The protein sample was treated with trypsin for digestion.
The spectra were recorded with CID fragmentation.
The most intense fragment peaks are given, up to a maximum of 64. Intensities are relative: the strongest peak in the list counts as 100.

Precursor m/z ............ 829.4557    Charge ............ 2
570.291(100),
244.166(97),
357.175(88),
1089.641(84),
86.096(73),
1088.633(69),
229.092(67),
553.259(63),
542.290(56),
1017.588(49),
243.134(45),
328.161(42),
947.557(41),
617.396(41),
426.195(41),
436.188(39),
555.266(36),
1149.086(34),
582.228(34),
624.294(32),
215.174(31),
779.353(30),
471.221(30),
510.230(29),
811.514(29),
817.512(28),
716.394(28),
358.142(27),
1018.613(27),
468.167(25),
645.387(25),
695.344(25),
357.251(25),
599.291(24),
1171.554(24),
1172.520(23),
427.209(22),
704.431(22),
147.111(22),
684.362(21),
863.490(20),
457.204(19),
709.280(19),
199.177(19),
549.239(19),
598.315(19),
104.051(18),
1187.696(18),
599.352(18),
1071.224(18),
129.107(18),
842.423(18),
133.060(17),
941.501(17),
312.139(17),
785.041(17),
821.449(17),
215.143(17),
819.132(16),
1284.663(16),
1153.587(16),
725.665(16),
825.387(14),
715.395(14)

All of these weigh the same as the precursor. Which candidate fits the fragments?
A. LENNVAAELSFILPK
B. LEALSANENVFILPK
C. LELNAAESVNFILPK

Result: A, LENNVAAELSFILPK. Looking at matched b and y ions, we get 13 for A, 5 for B and 5 for C.

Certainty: 0.99
What each peak is:
147.111 y1 +K
244.166 y2 +P
357.251 y3 +L
617.396 y5 +FI
704.431 y6 +S
817.512 y7 +L
1017.588 y9 +AE
1088.633 y10 +A
1187.696 y11 +V
243.134 b2 +LE
357.175 b3 +N
471.221 b4 +N
570.291 b5 +V
553.259 b5-NH3
624.294 b6-NH3
695.344 b7-NH3
1171.554 b11-NH3
1284.663 b12-NH3
215.143 a2
542.290 a5
229.092 NN internal
328.161 NNV internal
457.204 ENNV internal
86.096 imm L/I
1089.641 y10 M+1